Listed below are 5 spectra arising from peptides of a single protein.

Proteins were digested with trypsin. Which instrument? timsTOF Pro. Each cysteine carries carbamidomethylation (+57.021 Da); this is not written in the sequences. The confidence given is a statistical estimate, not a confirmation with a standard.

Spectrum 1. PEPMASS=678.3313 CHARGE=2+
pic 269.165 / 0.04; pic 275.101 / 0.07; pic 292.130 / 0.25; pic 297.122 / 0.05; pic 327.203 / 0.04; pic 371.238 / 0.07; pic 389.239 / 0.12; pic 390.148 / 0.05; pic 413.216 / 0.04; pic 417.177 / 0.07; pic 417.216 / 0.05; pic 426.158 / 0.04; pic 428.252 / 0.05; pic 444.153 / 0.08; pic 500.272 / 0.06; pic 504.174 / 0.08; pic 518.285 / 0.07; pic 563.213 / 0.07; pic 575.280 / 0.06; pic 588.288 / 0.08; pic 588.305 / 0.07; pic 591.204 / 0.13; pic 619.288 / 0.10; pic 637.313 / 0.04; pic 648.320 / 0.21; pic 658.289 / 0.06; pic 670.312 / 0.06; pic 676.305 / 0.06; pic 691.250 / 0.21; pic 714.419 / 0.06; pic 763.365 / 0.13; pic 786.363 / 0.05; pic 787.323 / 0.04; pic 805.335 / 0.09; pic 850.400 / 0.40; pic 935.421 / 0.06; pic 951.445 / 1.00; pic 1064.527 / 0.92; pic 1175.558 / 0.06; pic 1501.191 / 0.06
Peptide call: YQITSNMEELK - 99%
Annotation:
pic 269.165 / 0.04 n/a; pic 275.101 / 0.07 b2-NH3; pic 292.130 / 0.25 b2; pic 297.122 / 0.05 n/a; pic 327.203 / 0.04 n/a; pic 371.238 / 0.07 n/a; pic 389.239 / 0.12 y3; pic 390.148 / 0.05 n/a; pic 413.216 / 0.04 n/a; pic 417.177 / 0.07 n/a; pic 417.216 / 0.05 n/a; pic 426.158 / 0.04 n/a; pic 428.252 / 0.05 n/a; pic 444.153 / 0.08 n/a; pic 500.272 / 0.06 y4-H2O; pic 504.174 / 0.08 internal NMEE; pic 518.285 / 0.07 y4; pic 563.213 / 0.07 n/a; pic 575.280 / 0.06 b5-H2O; pic 588.288 / 0.08 y10-NH3++; pic 588.305 / 0.07 n/a; pic 591.204 / 0.13 n/a; pic 619.288 / 0.10 n/a; pic 637.313 / 0.04 n/a; pic 648.320 / 0.21 n/a; pic 658.289 / 0.06 n/a; pic 670.312 / 0.06 n/a; pic 676.305 / 0.06 n/a; pic 691.250 / 0.21 n/a; pic 714.419 / 0.06 n/a; pic 763.365 / 0.13 y6; pic 786.363 / 0.05 n/a; pic 787.323 / 0.04 n/a; pic 805.335 / 0.09 n/a; pic 850.400 / 0.40 y7; pic 935.421 / 0.06 n/a; pic 951.445 / 1.00 y8; pic 1064.527 / 0.92 y9; pic 1175.558 / 0.06 y10-NH3; pic 1501.191 / 0.06 n/a

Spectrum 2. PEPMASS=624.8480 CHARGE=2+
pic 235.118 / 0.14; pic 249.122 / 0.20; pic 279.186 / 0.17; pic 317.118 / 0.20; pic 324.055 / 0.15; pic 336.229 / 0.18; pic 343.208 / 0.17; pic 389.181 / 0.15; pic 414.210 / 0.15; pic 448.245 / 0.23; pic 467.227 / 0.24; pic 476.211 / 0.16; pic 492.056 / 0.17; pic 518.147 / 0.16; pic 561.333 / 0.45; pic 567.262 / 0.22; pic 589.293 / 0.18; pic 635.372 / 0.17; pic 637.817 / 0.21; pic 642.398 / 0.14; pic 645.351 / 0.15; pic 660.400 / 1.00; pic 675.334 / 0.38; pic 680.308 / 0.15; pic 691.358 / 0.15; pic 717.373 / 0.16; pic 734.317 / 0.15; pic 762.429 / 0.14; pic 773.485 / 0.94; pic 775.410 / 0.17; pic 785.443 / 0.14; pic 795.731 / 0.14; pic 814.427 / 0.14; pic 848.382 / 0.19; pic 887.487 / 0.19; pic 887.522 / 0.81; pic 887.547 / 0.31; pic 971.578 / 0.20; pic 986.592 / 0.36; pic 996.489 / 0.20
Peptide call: DFVNLVLSSVR - 99%
Annotation:
pic 235.118 / 0.14 n/a; pic 249.122 / 0.20 n/a; pic 279.186 / 0.17 n/a; pic 317.118 / 0.20 n/a; pic 324.055 / 0.15 n/a; pic 336.229 / 0.18 n/a; pic 343.208 / 0.17 y3-H2O; pic 389.181 / 0.15 n/a; pic 414.210 / 0.15 n/a; pic 448.245 / 0.23 y4; pic 467.227 / 0.24 n/a; pic 476.211 / 0.16 b4; pic 492.056 / 0.17 n/a; pic 518.147 / 0.16 n/a; pic 561.333 / 0.45 y5; pic 567.262 / 0.22 n/a; pic 589.293 / 0.18 b5; pic 635.372 / 0.17 n/a; pic 637.817 / 0.21 n/a; pic 642.398 / 0.14 y6-H2O; pic 645.351 / 0.15 n/a; pic 660.400 / 1.00 y6; pic 675.334 / 0.38 n/a; pic 680.308 / 0.15 n/a; pic 691.358 / 0.15 n/a; pic 717.373 / 0.16 n/a; pic 734.317 / 0.15 n/a; pic 762.429 / 0.14 n/a; pic 773.485 / 0.94 y7; pic 775.410 / 0.17 n/a; pic 785.443 / 0.14 n/a; pic 795.731 / 0.14 n/a; pic 814.427 / 0.14 n/a; pic 848.382 / 0.19 n/a; pic 887.487 / 0.19 n/a; pic 887.522 / 0.81 y8; pic 887.547 / 0.31 n/a; pic 971.578 / 0.20 n/a; pic 986.592 / 0.36 y9; pic 996.489 / 0.20 n/a

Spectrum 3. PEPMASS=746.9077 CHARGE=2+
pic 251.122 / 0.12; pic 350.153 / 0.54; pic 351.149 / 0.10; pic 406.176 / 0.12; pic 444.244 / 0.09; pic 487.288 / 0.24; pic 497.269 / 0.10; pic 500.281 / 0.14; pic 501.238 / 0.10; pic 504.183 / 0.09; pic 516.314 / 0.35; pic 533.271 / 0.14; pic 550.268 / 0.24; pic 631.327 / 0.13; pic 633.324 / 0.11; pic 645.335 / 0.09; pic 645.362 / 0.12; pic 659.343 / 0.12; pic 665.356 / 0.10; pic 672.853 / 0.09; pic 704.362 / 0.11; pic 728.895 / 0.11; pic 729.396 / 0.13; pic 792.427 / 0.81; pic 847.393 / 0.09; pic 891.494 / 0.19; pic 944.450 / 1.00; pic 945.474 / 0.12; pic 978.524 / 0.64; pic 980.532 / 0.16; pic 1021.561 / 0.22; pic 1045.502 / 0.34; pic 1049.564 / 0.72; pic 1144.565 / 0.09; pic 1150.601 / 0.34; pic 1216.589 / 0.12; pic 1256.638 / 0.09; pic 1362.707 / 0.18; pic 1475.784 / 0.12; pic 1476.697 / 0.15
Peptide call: LGATTASVFEGLQAK - 99%
Annotation:
pic 251.122 / 0.12 n/a; pic 350.153 / 0.54 n/a; pic 351.149 / 0.10 n/a; pic 406.176 / 0.12 n/a; pic 444.244 / 0.09 b5; pic 487.288 / 0.24 n/a; pic 497.269 / 0.10 b6-H2O; pic 500.281 / 0.14 n/a; pic 501.238 / 0.10 n/a; pic 504.183 / 0.09 n/a; pic 516.314 / 0.35 y5; pic 533.271 / 0.14 n/a; pic 550.268 / 0.24 n/a; pic 631.327 / 0.13 n/a; pic 633.324 / 0.11 n/a; pic 645.335 / 0.09 n/a; pic 645.362 / 0.12 y6; pic 659.343 / 0.12 n/a; pic 665.356 / 0.10 n/a; pic 672.853 / 0.09 n/a; pic 704.362 / 0.11 n/a; pic 728.895 / 0.11 n/a; pic 729.396 / 0.13 n/a; pic 792.427 / 0.81 y7; pic 847.393 / 0.09 n/a; pic 891.494 / 0.19 y8; pic 944.450 / 1.00 n/a; pic 945.474 / 0.12 n/a; pic 978.524 / 0.64 y9; pic 980.532 / 0.16 n/a; pic 1021.561 / 0.22 n/a; pic 1045.502 / 0.34 n/a; pic 1049.564 / 0.72 y10; pic 1144.565 / 0.09 n/a; pic 1150.601 / 0.34 y11; pic 1216.589 / 0.12 n/a; pic 1256.638 / 0.09 n/a; pic 1362.707 / 0.18 y14-NH3; pic 1475.784 / 0.12 n/a; pic 1476.697 / 0.15 n/a

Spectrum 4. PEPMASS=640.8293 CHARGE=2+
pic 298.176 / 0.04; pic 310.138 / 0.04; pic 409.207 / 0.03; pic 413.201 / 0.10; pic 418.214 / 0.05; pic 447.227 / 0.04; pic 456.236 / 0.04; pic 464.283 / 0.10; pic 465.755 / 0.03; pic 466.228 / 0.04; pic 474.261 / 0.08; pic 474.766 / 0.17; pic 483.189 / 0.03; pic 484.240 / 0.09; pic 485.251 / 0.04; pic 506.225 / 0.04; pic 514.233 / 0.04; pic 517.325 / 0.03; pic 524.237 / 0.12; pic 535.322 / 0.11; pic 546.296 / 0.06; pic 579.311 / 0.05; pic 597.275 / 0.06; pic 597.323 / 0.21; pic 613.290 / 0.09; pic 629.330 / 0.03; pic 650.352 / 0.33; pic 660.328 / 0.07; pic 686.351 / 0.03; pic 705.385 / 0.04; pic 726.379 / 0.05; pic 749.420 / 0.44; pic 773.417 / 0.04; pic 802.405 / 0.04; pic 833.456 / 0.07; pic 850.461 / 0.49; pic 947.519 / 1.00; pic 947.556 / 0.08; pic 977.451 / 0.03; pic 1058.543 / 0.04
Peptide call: GFEPTVDALFGK - 99%
Annotation:
pic 298.176 / 0.04 internal PTV; pic 310.138 / 0.04 n/a; pic 409.207 / 0.03 n/a; pic 413.201 / 0.10 internal PTVD; pic 418.214 / 0.05 n/a; pic 447.227 / 0.04 n/a; pic 456.236 / 0.04 n/a; pic 464.283 / 0.10 y4; pic 465.755 / 0.03 y9-NH3++; pic 466.228 / 0.04 n/a; pic 474.261 / 0.08 y9++; pic 474.766 / 0.17 n/a; pic 483.189 / 0.03 n/a; pic 484.240 / 0.09 internal PTVDA; pic 485.251 / 0.04 n/a; pic 506.225 / 0.04 n/a; pic 514.233 / 0.04 b5-H2O; pic 517.325 / 0.03 n/a; pic 524.237 / 0.12 n/a; pic 535.322 / 0.11 y5; pic 546.296 / 0.06 n/a; pic 579.311 / 0.05 n/a; pic 597.275 / 0.06 n/a; pic 597.323 / 0.21 internal PTVDAL; pic 613.290 / 0.09 b6-H2O; pic 629.330 / 0.03 n/a; pic 650.352 / 0.33 y6; pic 660.328 / 0.07 n/a; pic 686.351 / 0.03 n/a; pic 705.385 / 0.04 n/a; pic 726.379 / 0.05 n/a; pic 749.420 / 0.44 y7; pic 773.417 / 0.04 n/a; pic 802.405 / 0.04 n/a; pic 833.456 / 0.07 n/a; pic 850.461 / 0.49 y8; pic 947.519 / 1.00 y9; pic 947.556 / 0.08 n/a; pic 977.451 / 0.03 n/a; pic 1058.543 / 0.04 y10-H2O

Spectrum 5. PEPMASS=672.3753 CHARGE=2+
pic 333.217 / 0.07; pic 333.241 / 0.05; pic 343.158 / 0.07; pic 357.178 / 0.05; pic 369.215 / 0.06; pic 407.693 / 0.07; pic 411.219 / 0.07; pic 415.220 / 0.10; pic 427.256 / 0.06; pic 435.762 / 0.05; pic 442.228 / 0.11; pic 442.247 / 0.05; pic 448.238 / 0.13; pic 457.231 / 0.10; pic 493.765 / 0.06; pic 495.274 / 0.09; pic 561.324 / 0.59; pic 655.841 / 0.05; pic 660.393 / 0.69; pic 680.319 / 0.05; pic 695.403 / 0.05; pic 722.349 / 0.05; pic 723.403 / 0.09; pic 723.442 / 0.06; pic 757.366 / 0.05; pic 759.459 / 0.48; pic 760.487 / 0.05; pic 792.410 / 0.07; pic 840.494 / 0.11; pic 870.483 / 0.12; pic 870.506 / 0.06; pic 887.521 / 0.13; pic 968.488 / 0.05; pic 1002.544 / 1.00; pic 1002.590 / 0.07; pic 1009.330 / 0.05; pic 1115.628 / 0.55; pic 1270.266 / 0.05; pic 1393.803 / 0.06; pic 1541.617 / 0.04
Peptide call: DIIDQVVLDSVK - 99%
Annotation:
pic 333.217 / 0.07 y3; pic 333.241 / 0.05 n/a; pic 343.158 / 0.07 internal DQV; pic 357.178 / 0.05 internal IDQ; pic 369.215 / 0.06 n/a; pic 407.693 / 0.07 n/a; pic 411.219 / 0.07 n/a; pic 415.220 / 0.10 internal VLDS; pic 427.256 / 0.06 internal VVLD; pic 435.762 / 0.05 n/a; pic 442.228 / 0.11 internal DQVV; pic 442.247 / 0.05 n/a; pic 448.238 / 0.13 y4; pic 457.231 / 0.10 b4; pic 493.765 / 0.06 n/a; pic 495.274 / 0.09 n/a; pic 561.324 / 0.59 y5; pic 655.841 / 0.05 n/a; pic 660.393 / 0.69 y6; pic 680.319 / 0.05 n/a; pic 695.403 / 0.05 n/a; pic 722.349 / 0.05 n/a; pic 723.403 / 0.09 n/a; pic 723.442 / 0.06 n/a; pic 757.366 / 0.05 n/a; pic 759.459 / 0.48 y7; pic 760.487 / 0.05 n/a; pic 792.410 / 0.07 n/a; pic 840.494 / 0.11 n/a; pic 870.483 / 0.12 y8-NH3; pic 870.506 / 0.06 n/a; pic 887.521 / 0.13 y8; pic 968.488 / 0.05 n/a; pic 1002.544 / 1.00 y9; pic 1002.590 / 0.07 n/a; pic 1009.330 / 0.05 n/a; pic 1115.628 / 0.55 y10; pic 1270.266 / 0.05 n/a; pic 1393.803 / 0.06 n/a; pic 1541.617 / 0.04 n/a

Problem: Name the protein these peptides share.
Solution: Apolipoprotein B (apobb.1, A0A8C9X489, Sander lucioperca).